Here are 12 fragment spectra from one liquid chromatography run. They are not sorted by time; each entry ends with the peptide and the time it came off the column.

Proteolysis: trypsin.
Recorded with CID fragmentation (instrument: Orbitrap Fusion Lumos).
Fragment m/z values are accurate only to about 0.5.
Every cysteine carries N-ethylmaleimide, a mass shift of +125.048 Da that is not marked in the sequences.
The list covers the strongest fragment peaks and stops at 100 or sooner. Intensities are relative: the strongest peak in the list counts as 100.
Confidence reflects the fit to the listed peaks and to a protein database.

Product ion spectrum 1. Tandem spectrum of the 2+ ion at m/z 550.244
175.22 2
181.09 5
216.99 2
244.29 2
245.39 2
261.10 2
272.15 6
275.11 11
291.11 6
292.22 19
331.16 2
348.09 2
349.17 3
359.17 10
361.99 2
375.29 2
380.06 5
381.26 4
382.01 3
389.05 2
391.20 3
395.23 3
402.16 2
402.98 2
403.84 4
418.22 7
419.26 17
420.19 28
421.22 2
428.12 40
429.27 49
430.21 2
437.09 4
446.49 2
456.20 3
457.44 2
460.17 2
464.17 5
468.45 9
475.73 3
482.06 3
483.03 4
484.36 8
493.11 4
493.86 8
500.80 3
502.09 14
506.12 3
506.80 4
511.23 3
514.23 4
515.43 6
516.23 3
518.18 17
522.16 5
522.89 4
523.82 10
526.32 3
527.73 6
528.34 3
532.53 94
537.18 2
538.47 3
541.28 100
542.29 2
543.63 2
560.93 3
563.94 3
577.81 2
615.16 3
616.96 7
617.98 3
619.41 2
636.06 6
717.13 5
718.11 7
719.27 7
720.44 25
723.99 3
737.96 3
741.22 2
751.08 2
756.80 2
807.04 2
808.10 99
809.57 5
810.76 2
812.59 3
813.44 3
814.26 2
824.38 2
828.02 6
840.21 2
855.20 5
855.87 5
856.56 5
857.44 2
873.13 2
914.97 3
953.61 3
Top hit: YQGDNYSPR
Chance of being right: 99%
Peak identities: 175.22 y1, 272.15 y2, 359.17 y3, 522.16 y4, 808.10 y7, 292.22 b2, 349.17 b3, 464.17 b4, 741.22 b6, 275.11 b2-17, 331.16 b3-18, 541.28 p-18^2+
tR = 5.3 min

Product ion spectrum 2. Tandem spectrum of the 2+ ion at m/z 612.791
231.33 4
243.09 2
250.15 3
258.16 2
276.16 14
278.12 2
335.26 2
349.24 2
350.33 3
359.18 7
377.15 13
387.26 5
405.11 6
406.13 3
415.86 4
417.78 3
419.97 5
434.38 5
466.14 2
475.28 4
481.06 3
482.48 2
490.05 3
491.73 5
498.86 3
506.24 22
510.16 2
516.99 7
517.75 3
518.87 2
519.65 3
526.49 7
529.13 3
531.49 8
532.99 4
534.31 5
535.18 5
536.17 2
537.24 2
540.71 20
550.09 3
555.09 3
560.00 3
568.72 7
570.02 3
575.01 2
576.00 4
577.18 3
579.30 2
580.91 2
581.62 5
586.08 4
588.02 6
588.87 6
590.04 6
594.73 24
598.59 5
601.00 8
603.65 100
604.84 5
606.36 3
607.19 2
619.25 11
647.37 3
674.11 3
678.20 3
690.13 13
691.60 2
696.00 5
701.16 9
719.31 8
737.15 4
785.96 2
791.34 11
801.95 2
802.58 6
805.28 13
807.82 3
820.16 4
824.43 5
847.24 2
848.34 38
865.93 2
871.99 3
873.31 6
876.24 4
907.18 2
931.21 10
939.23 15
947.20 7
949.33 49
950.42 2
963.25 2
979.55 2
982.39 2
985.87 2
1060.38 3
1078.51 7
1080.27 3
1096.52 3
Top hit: SGMTGTALTEEK
Chance of being right: 99%
Peak identities: 405.11 y3, 506.24 y4, 619.25 y5, 690.13 y6, 791.34 y7, 848.34 y8, 540.71 y10^2+, 377.15 b4, 535.18 b6, 719.31 b8, 1078.51 b11, 701.16 b8-18, 1060.38 b11-18, 276.16 y2 or b3, 931.21 b10-18 or y9-18, 949.33 y9 or b10, 603.65 p-18^2+
tR = 14.9 min

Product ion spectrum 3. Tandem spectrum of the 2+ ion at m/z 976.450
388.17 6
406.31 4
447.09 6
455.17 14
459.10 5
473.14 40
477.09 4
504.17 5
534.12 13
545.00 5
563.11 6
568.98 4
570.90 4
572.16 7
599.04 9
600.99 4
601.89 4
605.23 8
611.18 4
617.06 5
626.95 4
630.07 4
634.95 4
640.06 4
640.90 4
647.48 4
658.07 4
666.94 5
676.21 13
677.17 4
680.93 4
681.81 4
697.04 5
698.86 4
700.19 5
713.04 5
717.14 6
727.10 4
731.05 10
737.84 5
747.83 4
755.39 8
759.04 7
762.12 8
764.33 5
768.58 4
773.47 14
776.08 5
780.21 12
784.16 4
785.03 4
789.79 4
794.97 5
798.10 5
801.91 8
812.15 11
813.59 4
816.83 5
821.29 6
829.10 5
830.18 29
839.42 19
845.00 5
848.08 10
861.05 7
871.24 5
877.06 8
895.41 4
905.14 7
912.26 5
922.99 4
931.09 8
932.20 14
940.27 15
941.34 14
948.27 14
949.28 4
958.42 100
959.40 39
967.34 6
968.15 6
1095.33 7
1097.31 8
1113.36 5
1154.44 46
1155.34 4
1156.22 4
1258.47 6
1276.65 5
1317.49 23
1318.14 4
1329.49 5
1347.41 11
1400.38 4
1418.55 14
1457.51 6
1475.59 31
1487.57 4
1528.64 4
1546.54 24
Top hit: EYIAGTYGEEYAASGTAAK
Chance of being right: 99%
Peak identities: 447.09 y5, 605.23 y7, 676.21 y8, 839.42 y9, 1154.44 y12, 1317.49 y13, 1475.59 y15, 1546.54 y16, 830.18 y17^2+, 477.09 b4, 1113.36 b10, 1347.41 b12, 1457.51 y15-18, 1528.64 y16-18, 388.17 b3-18, 459.10 b4-18, 780.21 b7-18, 1095.33 b10-18, 1258.47 b11-18, 1329.49 b12-18, 1487.57 b14-18, 534.12 b5 or y6, 1418.55 y14 or b13, 677.17 y8 isotope, 1155.34 y12 isotope
tR = 41.7 min

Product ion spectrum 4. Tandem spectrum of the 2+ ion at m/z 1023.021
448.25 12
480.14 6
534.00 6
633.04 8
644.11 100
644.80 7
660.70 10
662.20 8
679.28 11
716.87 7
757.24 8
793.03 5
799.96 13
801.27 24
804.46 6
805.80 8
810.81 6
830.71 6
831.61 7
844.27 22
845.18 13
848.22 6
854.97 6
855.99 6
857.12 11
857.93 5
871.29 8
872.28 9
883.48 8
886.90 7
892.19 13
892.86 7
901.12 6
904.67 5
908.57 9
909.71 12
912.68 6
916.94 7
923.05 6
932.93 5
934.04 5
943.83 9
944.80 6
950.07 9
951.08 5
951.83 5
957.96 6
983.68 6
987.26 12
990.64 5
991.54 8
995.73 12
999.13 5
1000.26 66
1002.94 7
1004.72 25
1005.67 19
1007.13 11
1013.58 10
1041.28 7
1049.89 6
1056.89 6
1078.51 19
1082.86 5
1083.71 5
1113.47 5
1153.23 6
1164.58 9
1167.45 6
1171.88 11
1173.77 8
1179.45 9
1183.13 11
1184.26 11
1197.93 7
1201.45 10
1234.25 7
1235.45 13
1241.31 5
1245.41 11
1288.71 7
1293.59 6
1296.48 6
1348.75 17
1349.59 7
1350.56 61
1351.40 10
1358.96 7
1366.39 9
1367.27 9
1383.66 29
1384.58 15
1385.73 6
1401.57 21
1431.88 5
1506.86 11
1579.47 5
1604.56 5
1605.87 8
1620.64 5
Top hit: NFYNGVGNTAYSIPVSTLK
Chance of being right: 99%
Peak identities: 448.25 y4, 644.11 y6, 757.24 y7, 844.27 y8, 1078.51 y10, 1179.45 y11, 1293.59 y12, 1350.56 y13, 1506.86 y15, 1620.64 y16, 1201.45 b11, 1401.57 b13, 848.22 b8-18, 1383.66 b13-18, 845.18 y8 isotope, 1351.40 y13 isotope
tR = 87.5 min

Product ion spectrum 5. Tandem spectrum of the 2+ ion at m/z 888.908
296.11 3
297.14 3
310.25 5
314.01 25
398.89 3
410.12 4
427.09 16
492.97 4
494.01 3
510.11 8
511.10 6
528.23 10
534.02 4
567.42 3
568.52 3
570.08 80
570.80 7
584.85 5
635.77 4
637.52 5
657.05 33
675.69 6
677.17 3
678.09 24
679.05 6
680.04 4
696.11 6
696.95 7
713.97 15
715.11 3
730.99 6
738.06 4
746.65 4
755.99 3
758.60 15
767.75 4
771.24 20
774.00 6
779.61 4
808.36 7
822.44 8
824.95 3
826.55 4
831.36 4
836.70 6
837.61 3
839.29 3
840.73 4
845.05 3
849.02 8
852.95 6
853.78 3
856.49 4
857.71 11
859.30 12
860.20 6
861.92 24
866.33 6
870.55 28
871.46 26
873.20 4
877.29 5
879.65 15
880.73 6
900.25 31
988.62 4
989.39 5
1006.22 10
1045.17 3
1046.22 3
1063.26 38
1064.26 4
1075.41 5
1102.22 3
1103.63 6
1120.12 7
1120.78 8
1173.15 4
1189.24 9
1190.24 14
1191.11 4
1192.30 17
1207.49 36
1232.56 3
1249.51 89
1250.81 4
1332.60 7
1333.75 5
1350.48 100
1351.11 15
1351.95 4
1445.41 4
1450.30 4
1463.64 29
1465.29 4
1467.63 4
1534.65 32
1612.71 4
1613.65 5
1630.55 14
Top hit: NQALTGEYENSPYYK
Chance of being right: 99%
Peak identities: 570.08 y4, 657.05 y5, 771.24 y6, 900.25 y7, 1063.26 y8, 1192.30 y9, 1249.51 y10, 1350.48 y11, 1463.64 y12, 1534.65 y13, 314.01 b3, 427.09 b4, 528.23 b5, 713.97 b7, 877.29 b8, 1006.22 b9, 1207.49 b11, 1467.63 b13, 1630.55 b14, 1046.22 y8-17, 296.11 b3-18, 410.12 b4-17, 510.11 b5-18, 696.11 b7-18, 859.30 b8-18, 989.39 b9-17, 1189.24 b11-18, 1190.24 b11-17, 1612.71 b14-18, 1613.65 b14-17, 879.65 p-18^2+, 715.11 b7 isotope, 1064.26 y8 isotope, 1191.11 b11-17 isotope
tR = 34.4 min

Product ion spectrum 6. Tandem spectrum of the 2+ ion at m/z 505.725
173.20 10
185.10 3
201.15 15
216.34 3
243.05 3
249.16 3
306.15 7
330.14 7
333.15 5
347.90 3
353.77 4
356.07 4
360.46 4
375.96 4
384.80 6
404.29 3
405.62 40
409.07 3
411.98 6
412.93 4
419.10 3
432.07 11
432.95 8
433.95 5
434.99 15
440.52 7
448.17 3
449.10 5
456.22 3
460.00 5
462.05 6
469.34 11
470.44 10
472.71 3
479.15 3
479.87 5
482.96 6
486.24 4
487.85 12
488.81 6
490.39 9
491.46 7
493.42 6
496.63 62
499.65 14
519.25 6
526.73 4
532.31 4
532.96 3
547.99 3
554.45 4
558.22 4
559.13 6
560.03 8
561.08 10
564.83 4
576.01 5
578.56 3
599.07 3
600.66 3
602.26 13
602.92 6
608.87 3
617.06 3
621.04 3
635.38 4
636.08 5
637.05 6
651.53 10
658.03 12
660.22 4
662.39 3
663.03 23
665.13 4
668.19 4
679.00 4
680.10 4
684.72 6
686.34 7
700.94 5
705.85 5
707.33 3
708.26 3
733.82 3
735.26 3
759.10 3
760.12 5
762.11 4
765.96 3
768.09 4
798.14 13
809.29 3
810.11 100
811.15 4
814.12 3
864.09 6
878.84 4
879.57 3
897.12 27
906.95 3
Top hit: LSFCEMR
Chance of being right: 95%
Peak identities: 434.99 y3, 663.03 y4, 810.11 y5, 405.62 y5^2+, 897.12 y6, 201.15 b2, 576.01 b4, 496.63 p-18^2+, 811.15 y5 isotope
tR = 53.4 min

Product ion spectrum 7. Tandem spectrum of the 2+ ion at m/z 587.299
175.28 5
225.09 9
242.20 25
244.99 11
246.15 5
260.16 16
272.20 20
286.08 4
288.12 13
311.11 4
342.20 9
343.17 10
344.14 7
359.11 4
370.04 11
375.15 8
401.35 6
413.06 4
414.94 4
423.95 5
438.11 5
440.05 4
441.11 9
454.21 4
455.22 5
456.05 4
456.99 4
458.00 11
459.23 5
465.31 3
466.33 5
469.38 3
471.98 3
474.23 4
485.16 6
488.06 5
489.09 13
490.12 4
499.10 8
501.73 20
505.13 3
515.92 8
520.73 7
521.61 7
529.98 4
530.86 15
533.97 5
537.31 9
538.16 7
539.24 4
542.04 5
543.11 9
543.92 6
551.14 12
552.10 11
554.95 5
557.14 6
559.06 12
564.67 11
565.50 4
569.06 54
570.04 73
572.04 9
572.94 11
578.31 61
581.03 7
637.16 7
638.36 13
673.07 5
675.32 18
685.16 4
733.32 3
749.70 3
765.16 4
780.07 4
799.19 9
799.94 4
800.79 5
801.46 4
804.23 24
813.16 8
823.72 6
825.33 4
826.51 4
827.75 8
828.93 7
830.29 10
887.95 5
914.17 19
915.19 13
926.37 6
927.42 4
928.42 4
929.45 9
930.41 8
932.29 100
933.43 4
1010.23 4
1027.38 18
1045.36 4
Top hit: LQQEWNDIK
Chance of being right: 99%
Peak identities: 260.16 y2, 375.15 y3, 489.09 y4, 244.99 y4^2+, 675.32 y5, 804.23 y6, 932.29 y7, 530.86 y8^2+, 370.04 b3, 499.10 b4, 685.16 b5, 799.19 b6, 914.17 b7, 1027.38 b8, 225.09 b2-17, 1010.23 b8-17, 342.20 a3, 578.31 p-18^2+, 490.12 y4 isotope, 915.19 b7 isotope, 933.43 y7 isotope
tR = 25.0 min

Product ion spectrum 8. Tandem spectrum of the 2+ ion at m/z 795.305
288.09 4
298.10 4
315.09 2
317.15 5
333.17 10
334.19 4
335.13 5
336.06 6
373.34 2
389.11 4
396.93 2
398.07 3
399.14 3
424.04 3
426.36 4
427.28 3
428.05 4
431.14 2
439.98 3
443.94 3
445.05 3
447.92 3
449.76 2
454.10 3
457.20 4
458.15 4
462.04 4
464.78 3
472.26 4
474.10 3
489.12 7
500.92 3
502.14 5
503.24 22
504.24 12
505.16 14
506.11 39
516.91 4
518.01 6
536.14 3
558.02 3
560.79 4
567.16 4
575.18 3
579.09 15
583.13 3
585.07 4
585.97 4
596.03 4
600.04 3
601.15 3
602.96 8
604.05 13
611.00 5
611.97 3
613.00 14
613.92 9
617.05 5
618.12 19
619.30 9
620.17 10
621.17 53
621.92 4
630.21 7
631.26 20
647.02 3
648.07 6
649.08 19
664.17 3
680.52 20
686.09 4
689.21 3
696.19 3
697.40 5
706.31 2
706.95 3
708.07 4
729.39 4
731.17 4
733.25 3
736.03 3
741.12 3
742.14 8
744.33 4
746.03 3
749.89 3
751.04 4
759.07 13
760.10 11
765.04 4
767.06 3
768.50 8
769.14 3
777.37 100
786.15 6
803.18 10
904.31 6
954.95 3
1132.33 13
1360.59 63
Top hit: TQCCTGEQCNK
Chance of being right: 99%
Peak identities: 489.12 y3, 617.05 y4, 803.18 y6, 904.31 y7, 1132.33 y8, 1360.59 y9, 680.52 y9^2+, 458.15 b3, 686.09 b4, 439.98 b3-18, 769.14 b5-18
tR = 23.5 min

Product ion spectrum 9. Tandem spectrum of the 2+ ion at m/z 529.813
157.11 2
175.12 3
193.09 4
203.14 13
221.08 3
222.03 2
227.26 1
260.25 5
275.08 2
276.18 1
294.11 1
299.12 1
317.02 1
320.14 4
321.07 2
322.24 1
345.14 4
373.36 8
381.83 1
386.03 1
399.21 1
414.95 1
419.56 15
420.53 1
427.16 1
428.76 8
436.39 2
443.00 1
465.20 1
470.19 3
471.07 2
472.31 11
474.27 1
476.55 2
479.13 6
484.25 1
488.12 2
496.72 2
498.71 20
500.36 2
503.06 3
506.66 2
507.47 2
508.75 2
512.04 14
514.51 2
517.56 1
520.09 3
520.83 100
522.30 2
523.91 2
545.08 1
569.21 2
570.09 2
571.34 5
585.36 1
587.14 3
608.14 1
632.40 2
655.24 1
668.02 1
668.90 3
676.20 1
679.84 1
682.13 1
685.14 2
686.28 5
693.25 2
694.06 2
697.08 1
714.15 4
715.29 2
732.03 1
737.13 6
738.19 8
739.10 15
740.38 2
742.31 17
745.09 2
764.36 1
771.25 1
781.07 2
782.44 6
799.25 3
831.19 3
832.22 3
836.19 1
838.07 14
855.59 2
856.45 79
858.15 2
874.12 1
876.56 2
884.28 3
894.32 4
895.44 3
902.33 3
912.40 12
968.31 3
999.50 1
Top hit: TTNGNVVLIK
Chance of being right: 99%
Peak identities: 260.25 y2, 373.36 y3, 472.31 y4, 571.34 y5, 742.31 y7, 856.45 y8, 428.76 y8^2+, 203.14 b2, 488.12 b5, 587.14 b6, 686.28 b7, 799.25 b8, 912.40 b9, 470.19 b5-18, 570.09 b6-17, 782.44 b8-17, 894.32 b9-18, 175.12 a2, 520.83 p-18^2+
tR = 21.9 min

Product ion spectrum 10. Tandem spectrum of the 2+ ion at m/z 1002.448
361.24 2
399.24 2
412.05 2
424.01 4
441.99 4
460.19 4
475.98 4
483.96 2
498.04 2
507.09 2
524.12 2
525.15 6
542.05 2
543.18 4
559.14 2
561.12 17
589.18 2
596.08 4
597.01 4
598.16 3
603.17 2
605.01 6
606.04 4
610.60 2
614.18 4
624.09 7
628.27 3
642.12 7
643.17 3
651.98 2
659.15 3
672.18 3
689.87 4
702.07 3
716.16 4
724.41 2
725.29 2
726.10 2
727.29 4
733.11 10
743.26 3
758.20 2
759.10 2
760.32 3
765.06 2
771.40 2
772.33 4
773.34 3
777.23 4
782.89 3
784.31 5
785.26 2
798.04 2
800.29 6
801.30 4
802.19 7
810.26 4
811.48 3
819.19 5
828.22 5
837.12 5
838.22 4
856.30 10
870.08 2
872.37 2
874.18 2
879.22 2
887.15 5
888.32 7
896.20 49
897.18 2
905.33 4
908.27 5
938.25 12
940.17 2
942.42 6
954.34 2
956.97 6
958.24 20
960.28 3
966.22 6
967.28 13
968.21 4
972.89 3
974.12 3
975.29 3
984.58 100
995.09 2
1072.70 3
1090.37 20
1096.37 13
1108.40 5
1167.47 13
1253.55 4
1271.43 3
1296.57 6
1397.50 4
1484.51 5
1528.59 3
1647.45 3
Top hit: VEQYSTEATVYQEGEDR
Chance of being right: 99%
Peak identities: 475.98 y4, 605.01 y5, 733.11 y6, 896.20 y7, 1096.37 y9, 1167.47 y10, 1296.57 y11, 1397.50 y12, 1484.51 y13, 837.12 b7, 908.27 b8, 1108.40 b10, 1271.43 b11, 1528.59 b13, 716.16 y6-17, 589.18 b5-18, 819.19 b7-18, 1090.37 b10-18, 1253.55 b11-18, 897.18 y7 isotope
tR = 29.4 min

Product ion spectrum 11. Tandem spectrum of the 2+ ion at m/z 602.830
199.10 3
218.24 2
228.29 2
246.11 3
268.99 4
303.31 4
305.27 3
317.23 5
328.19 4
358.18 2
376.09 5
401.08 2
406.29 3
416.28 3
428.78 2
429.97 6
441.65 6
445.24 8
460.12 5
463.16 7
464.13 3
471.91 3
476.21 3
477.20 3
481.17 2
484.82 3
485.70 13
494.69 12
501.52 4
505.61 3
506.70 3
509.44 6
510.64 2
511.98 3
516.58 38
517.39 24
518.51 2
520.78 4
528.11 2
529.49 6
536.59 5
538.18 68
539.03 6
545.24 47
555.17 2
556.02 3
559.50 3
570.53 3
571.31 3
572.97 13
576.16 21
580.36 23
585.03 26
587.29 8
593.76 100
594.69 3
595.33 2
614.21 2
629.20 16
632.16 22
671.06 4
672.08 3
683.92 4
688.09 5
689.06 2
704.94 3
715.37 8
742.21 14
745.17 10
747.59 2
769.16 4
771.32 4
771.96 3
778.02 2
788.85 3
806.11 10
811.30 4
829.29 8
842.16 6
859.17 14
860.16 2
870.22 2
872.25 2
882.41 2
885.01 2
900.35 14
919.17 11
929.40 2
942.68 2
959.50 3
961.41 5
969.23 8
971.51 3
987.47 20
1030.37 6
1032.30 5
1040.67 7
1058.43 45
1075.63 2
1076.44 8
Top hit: ERITELSASAK
Chance of being right: 99%
Peak identities: 376.09 y4, 463.16 y5, 576.16 y6, 806.11 y8, 919.17 y9, 538.18 y10^2+, 629.20 b5, 742.21 b6, 829.29 b7, 900.35 b8, 987.47 b9, 1058.43 b10, 268.99 b2-17, 811.30 b7-18, 882.41 b8-18, 593.76 p-18^2+, 464.13 y5 isotope
tR = 11.0 min

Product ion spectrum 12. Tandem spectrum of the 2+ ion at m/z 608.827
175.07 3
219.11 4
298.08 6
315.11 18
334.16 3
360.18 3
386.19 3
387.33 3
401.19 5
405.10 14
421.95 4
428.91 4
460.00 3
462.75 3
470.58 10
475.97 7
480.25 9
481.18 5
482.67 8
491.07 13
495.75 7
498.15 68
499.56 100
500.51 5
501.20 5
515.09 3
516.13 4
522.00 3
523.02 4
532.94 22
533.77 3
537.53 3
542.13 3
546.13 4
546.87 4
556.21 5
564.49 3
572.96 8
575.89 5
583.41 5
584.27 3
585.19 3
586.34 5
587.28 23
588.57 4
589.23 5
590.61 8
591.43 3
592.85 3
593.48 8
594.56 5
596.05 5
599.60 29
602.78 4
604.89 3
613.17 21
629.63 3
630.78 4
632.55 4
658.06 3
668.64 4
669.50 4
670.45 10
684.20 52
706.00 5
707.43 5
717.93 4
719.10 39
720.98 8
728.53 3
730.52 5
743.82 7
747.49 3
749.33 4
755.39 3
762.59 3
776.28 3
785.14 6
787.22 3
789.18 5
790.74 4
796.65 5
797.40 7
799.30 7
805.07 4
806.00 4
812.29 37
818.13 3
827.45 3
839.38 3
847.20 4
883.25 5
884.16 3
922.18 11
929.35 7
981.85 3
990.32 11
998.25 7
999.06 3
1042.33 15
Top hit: AFWQADPLIR
Chance of being right: 99%
Peak identities: 175.07 y1, 401.19 y3, 498.15 y4, 613.17 y5, 684.20 y6, 812.29 y7, 499.56 y8^2+, 405.10 b3, 532.94 b4, 719.10 b6, 929.35 b8, 1042.33 b9, 480.25 y4-18, 515.09 b4-18, 516.13 b4-17, 599.60 p-18^2+, 533.77 b4 isotope
tR = 80.4 min